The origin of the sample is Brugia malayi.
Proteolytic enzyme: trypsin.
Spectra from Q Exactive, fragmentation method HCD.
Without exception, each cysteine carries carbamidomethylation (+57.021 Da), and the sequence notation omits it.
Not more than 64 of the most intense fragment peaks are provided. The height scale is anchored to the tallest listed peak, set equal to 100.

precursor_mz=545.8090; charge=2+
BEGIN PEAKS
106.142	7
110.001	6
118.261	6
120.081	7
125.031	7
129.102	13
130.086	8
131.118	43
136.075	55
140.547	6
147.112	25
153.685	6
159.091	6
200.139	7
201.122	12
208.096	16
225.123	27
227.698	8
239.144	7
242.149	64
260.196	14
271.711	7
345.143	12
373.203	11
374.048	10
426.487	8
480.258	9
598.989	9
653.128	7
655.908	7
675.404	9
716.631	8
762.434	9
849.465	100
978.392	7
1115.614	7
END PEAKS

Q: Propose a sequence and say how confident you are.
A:
- LQSSTNISLK: confident, 99%

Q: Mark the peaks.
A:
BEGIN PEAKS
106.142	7 ?
110.001	6 ?
118.261	6 ?
120.081	7 ?
125.031	7 ?
129.102	13 y1-18
130.086	8 y1-17
131.118	43 ?
136.075	55 ?
140.547	6 ?
147.112	25 y1
153.685	6 ?
159.091	6 ?
200.139	7 ?
201.122	12 internal IS
208.096	16 ?
225.123	27 b2-17
227.698	8 ?
239.144	7 ?
242.149	64 b2
260.196	14 y2
271.711	7 ?
345.143	12 ?
373.203	11 y7-17(2+)
374.048	10 ?
426.487	8 ?
480.258	9 y9-18(2+)
598.989	9 ?
653.128	7 ?
655.908	7 ?
675.404	9 y6
716.631	8 ?
762.434	9 y7
849.465	100 y8
978.392	7 ?
1115.614	7 ?
END PEAKS

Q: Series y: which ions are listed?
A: y1, y2, y6, y7 and y8.

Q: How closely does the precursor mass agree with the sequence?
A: From the calculated m/z, 545.8088, an error of +0.4 ppm follows.

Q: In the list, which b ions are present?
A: b2.